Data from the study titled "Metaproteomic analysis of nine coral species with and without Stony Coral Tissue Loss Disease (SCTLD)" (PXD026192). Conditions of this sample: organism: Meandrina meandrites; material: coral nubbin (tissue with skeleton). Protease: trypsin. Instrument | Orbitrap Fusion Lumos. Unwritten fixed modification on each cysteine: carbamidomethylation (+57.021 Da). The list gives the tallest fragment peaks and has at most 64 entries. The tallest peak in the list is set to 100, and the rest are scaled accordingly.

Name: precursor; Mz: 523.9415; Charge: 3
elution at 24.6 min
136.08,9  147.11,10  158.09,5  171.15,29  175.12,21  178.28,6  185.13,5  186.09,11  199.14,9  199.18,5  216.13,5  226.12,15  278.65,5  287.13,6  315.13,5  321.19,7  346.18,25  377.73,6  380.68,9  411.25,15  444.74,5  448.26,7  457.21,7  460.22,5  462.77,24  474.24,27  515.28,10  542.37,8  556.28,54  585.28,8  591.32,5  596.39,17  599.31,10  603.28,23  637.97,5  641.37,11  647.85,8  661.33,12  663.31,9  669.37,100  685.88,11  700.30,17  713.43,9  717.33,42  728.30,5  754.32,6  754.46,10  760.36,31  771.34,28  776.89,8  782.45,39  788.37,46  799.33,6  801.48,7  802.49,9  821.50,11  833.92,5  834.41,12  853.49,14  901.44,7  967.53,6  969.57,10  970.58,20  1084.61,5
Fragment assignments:
- 175.12: y1
- 346.18: y3
- 474.24: y4
- 603.28: y5
- 717.33: y6
- 788.37: y7
- 901.44: y8
- 556.28: b5
- 278.65: b5^2
- 669.37: b6
- 782.45: b7
- 853.49: b8
- 967.53: b9
- 158.09: y1-NH3
- 457.21: y4-NH3
- 585.28: y5-H2O
- 700.30: y6-NH3
- 771.34: y7-NH3
- 641.37: a6
- 754.46: a7
- 185.13: int IA
- 186.09: int AN
- 315.13: int ANE
Best candidate: NGRVEIIANEQGNR 99%
Modified residues: none; Calculated mass: 1568.8019 Da; Share of listed intensity explained: 56%; Order not fixed by the main ion series: N1-E5, G12-N13